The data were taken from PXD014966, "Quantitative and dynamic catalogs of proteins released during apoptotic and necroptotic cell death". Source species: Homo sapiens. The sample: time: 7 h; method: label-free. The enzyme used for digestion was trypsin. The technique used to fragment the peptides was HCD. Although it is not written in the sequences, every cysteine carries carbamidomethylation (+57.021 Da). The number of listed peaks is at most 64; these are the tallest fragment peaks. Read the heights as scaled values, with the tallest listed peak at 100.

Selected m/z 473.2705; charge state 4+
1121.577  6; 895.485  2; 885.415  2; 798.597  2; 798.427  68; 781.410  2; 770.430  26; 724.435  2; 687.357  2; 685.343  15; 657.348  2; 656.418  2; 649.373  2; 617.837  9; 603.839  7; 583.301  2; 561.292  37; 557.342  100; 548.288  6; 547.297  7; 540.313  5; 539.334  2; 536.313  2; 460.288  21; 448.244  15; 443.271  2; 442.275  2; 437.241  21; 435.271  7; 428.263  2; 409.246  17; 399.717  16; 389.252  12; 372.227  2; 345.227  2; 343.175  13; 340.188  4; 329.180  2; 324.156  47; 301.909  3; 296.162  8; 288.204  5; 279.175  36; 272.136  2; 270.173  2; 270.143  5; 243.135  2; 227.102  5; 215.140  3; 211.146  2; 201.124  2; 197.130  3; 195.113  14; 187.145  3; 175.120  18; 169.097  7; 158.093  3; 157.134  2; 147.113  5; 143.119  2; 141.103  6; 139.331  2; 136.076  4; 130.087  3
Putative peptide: RDYLHLPPEIVPATLR
Estimated probability: 99%
PTMs: none; Intensity explained: 86%; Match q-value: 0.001; Termini: one end was not made by the enzyme
Identified fragments: y1 at 175.120, y2 at 288.204, y3 at 389.252, y4 at 460.288, y5 at 557.342, y5²⁺ at 279.175, y14³⁺ at 540.313, b2 at 272.136, b4 at 548.288, b5 at 685.343, b5²⁺ at 343.175, b6 at 798.427, b6²⁺ at 399.717, b7 at 895.485, b7²⁺ at 448.244, b9 at 1121.577, b9²⁺ at 561.292, b10²⁺ at 617.837, y1-NH3 at 158.093, y3-NH3 at 372.227, y4-H2O at 442.275, y5-H2O at 539.334, a5 at 657.348, a6 at 770.430, internal PA-CO at 141.103, internal PA at 169.097, internal TL-CO at 187.145, internal PP at 195.113, internal VP at 197.130, internal LP at 211.146, internal TL at 215.140, internal PE at 227.102, internal EI at 243.135, internal PAT at 270.143, internal PPE at 324.156, internal PEI at 340.188, internal LPPE at 437.241, internal PPEIV at 536.313, immonium Y at 136.076